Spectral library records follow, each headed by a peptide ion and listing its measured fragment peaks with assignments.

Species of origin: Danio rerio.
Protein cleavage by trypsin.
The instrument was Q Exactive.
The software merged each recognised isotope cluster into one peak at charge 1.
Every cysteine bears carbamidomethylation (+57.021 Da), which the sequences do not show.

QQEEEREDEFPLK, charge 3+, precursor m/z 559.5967
101.071,116 (a1)
102.055,215 (imm(E))
110.072,871
120.081,529 (imm(F))
129.066,282
129.102,977 (y1-H2O)
130.086,568 (y1-NH3)
136.076,229
147.113,817 (y1)
169.097,86
171.076,164
173.129,95
175.119,98
183.149,124
187.144,155
195.076,84
197.128,82
201.123,120
204.134,103
212.103,172
223.155,413
226.118,224
235.120,114
240.098,309 (b2-NH3)
244.130,86
251.150,422
260.197,125 (y2)
261.155,135
338.095,88
339.166,87
352.115,95
357.249,364 (y3)
361.199,89
499.301,184
504.322,112 (y4)
556.320,366
581.790,240 (y9²⁺)
582.284,94
627.355,123
701.823,136 (y11-H2O²⁺)
709.867,84
724.408,855
781.430,174
884.506,82
894.479,457
981.560,369
1026.413,279 (b8-H2O)
1033.528,133 (y8)
1064.410,96
1100.610,113
1117.619,121
1155.454,503 (b9-H2O)
1168.583,98
1176.608,173
1291.615,378 (y10)
1302.521,587 (b10-H2O)
1305.654,425
1399.573,158 (b11-H2O)
1420.656,462 (y11)
1428.739,233
1513.667,189
1541.832,216
1658.761,916
1678.886,999
Match confidence: near certain

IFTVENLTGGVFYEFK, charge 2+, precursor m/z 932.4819
101.071,57
102.055,59 (imm(E))
110.071,101
120.081,599 (imm(F))
129.102,186 (y1-H2O)
130.086,93 (y1-NH3)
136.075,129 (imm(Y))
147.113,181 (y1)
155.118,53
173.093,57
173.128,344 (int TV-CO)
175.119,77
183.113,79 (int TV-H2O)
201.123,244 (int TV)
216.098,68 (int TGG)
228.134,78 (int NL)
229.118,88 (int VE)
231.113,103 (int FT-H2O)
233.165,550 (a2)
244.092,88 (int EN)
249.123,151 (int FT)
261.160,640 (b2)
279.133,177
283.144,53
293.113,58 (int YE)
294.181,449 (y2)
315.166,58 (int TGGV)
318.181,72
330.173,130
343.162,67 (int VEN)
344.197,555 (b3-H2O)
357.176,58 (int ENL)
362.207,474 (b3)
405.212,182 (y3-H2O)
415.269,106
423.227,116 (y3)
440.174,67
443.265,156 (b4-H2O)
477.235,66 (int FTVE)
557.293,58
586.286,298 (y4)
625.297,62
687.338,67 (b6-NH3)
704.359,70 (b6)
733.354,430 (y5)
754.343,66
779.368,62
817.430,71
832.414,91
878.431,93
889.445,175 (y7)
946.463,621 (y8)
1047.512,999 (y9)
1160.597,197 (y10)
1274.641,353 (y11)
1276.634,56
1385.657,108
1403.683,427 (y12)
1405.676,60
1502.748,139 (y13)
1585.804,72
1590.876,59
1604.790,54
2048.045,93
Match confidence: near certain

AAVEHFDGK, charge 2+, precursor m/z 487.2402
101.071,89
102.055,139 (imm(E))
102.128,180
110.072,650 (imm(H))
115.087,634 (a2)
127.086,68
129.102,964 (y1-H2O)
130.086,551 (y1-NH3)
136.076,213
138.067,62
141.102,79
143.082,496 (b2)
143.118,195 (int AV-CO)
147.113,888 (y1)
157.133,100
159.076,167
169.096,82
171.113,68 (int AV)
173.129,63
175.119,150
181.097,80
186.088,98
186.123,133 (y2-H2O)
187.108,94 (y2-NH3)
197.128,224
200.139,400
201.123,200 (int VE-CO)
204.134,698 (y2)
211.107,131 (int VE-H2O)
215.139,125
228.134,999
229.118,83 (int VE)
242.150,219 (b3)
248.160,113
260.197,460
262.141,65
263.141,176
267.109,127 (int EH)
285.134,84 (int HF)
319.161,132 (y3)
337.150,60
341.218,237
357.664,181 (y6-H2O²⁺)
366.177,118 (int VEH)
400.161,143 (int HFD)
407.201,110 (y7-H2O²⁺)
415.717,405
446.254,71
451.721,114 (y8²⁺)
452.224,132 (y8²⁺ M+1)
466.229,202 (y4)
470.297,104
478.751,69
508.249,89 (b5)
603.288,458 (y5)
618.355,92
714.317,158 (y6-H2O)
732.328,348 (y6)
733.354,159
770.338,181 (b7)
800.464,126
830.417,91
831.405,817 (y7)
832.390,148
Match confidence: near certain

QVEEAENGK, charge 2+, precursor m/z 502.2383
101.071,69 (a1)
101.108,21 (imm(K))
102.055,278 (imm(E))
128.070,28
129.066,36
129.102,303 (y1-H2O)
130.051,30
130.086,100 (y1-NH3)
138.091,32
139.262,19
147.113,230 (y1)
155.118,51
171.113,30
175.119,46
182.129,268
183.077,28 (int EA-H2O)
183.113,719
186.124,36 (y2-H2O)
199.071,29
200.139,384 (a2)
201.087,73 (int EA)
201.123,29
204.134,230 (y2)
210.124,189 (b2-H2O)
211.108,149 (b2-NH3)
213.086,42
216.097,21 (int EN-CO)
218.150,138
228.134,89 (b2)
241.081,109 (int EE-H2O)
244.093,36 (int EN)
256.129,35
258.145,25
259.093,95 (int EE)
283.138,51
299.061,22
301.151,70 (y3-NH3)
312.121,36 (int EEA-H2O)
318.176,284 (y3)
330.129,32 (int EEA)
340.150,85 (b3-NH3)
429.210,52 (y4-H2O)
430.195,59 (y4-NH3)
447.218,110 (y4)
468.203,44 (b4-H2O)
483.294,23
484.225,43
484.287,39
518.255,348 (y5)
539.242,56 (b5-H2O)
629.289,52 (y6-H2O)
647.295,228 (y6)
668.287,47 (b6-H2O)
741.310,44
758.333,109 (y7-H2O)
759.323,75 (y7-NH3)
760.396,38
776.341,434 (y7)
786.330,148
858.350,21
875.402,38 (y8)
968.436,168
985.457,999
1003.473,135 (precursor)
Match confidence: near certain

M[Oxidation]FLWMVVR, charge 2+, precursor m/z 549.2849
101.071,16
104.053,17 (imm(M))
110.072,64
117.102,16
120.081,247 (imm(F))
129.102,62
130.032,31
130.065,31
130.086,36
132.080,13
133.086,19
136.075,67
141.102,30
147.113,65
148.042,20
158.095,78
159.091,124 (imm(W))
175.087,42
175.119,221 (y1)
183.148,33
186.090,17
199.144,21 (int VV)
203.118,255
214.156,22
228.135,22
231.113,112 (b2-CH4SO)
233.164,25
246.126,24
257.161,52 (y2-NH3)
267.116,575 (a2)
271.144,58
274.187,66 (y2)
283.119,37
290.132,37 (int WM-CO)
295.111,247 (b2)
300.169,44 (int LW)
316.165,66
316.202,57
318.127,48 (int WM)
326.184,17
344.196,189 (b3-CH4SO)
345.160,24
356.227,17 (y3-NH3)
373.254,119 (y3)
390.180,33 (b3-H2O)
407.223,31
408.194,324 (b3)
431.213,18 (int LWM)
443.757,13
457.223,33
487.267,17 (y4-NH3)
504.295,339 (y4)
567.309,19
664.506,13
673.348,33 (y5-NH3)
690.373,999 (y5)
803.459,618 (y6)
870.527,21
912.495,23
950.524,136 (y7)
960.510,438
1033.564,89
1065.048,15
1122.769,14
Match confidence: near certain